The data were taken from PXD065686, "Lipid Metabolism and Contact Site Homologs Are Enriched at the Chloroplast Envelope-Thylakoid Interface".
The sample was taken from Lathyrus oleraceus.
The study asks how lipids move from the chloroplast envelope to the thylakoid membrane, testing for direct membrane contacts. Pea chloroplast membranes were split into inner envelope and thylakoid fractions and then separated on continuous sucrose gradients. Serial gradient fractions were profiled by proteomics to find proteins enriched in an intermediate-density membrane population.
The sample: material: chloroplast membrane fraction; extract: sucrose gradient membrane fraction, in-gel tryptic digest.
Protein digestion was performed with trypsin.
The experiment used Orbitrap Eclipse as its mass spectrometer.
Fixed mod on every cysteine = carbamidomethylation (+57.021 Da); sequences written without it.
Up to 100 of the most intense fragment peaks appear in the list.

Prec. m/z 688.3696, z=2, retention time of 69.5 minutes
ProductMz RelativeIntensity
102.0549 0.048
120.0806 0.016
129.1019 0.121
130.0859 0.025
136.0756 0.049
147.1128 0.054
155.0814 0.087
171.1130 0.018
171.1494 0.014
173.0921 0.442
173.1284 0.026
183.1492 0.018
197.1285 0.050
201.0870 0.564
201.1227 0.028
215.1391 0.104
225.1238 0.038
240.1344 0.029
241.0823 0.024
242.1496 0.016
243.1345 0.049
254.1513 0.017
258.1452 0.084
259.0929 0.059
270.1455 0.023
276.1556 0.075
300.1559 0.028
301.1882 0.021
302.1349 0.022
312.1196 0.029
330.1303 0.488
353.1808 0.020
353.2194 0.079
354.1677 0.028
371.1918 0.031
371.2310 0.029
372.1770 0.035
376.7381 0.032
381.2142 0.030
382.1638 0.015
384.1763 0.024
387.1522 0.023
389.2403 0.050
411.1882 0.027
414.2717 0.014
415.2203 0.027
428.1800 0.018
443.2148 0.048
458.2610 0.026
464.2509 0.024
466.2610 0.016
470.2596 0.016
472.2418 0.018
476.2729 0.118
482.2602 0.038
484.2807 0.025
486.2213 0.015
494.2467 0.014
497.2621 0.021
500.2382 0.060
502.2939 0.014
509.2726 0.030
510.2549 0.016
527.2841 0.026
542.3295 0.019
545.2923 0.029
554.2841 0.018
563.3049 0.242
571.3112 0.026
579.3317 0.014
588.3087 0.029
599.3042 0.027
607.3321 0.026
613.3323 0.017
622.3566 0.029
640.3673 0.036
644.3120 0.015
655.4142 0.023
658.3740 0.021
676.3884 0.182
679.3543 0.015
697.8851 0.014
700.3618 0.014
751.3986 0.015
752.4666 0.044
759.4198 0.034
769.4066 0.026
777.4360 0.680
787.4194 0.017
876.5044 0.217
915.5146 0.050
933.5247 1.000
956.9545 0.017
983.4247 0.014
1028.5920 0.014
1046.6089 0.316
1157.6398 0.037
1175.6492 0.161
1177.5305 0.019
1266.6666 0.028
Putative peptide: AEELGVTLSSIEK [0.99]
Modifications: none
Elemental formula: C59H102N14O23
Theoretical neutral mass: 1374.7242 Da
Mass error: +0.3 ppm
Bond coverage: 11 of 12
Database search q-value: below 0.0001
Protein match: Uncharacterized protein (KIW84_072900, A0A9D4ZXX7)
Residues: 100-112
Organism: Pisum sativum
Measured neutral mass: 1374.725 Da
Stretches of unproven order: A1-E2
Fragment ions: 147.1128 is y1 | 276.1556 is y2 | 389.2403 is y3 | 476.2729 is y4 | 563.3049 is y5 | 676.3884 is y6 | 777.4360 is y7 | 876.5044 is y8 | 933.5247 is y9 | 1046.6089 is y10 | 1175.6492 is y11 | 201.0870 is b2 | 330.1303 is b3 | 443.2148 is b4 | 500.2382 is b5 | 599.3042 is b6 | 129.1019 is y1-H2O | 130.0859 is y1-NH3 | 258.1452 is y2-H2O | 371.2310 is y3-H2O | 458.2610 is y4-H2O | 545.2923 is y5-H2O | 658.3740 is y6-H2O | 759.4198 is y7-H2O | 915.5146 is y9-H2O | 1028.5920 is y10-H2O | 1157.6398 is y11-H2O | 312.1196 is b3-H2O | 173.0921 is a2 | 302.1349 is a3 | 415.2203 is a4 | 472.2418 is a5 | 571.3112 is a6 | 171.1130 is int. LG | 173.1284 is int. VT-CO | 197.1285 is int. TL-H2O | 201.1227 is int. VT | 215.1391 is int. TL | 225.1238 is int. EL-H2O | 241.0823 is int. EE-H2O | 243.1345 is int. EL | 259.0929 is int. EE | 300.1559 is int. ELG | 354.1677 is int. EEL-H2O | 372.1770 is int. EEL | 102.0549 is imm E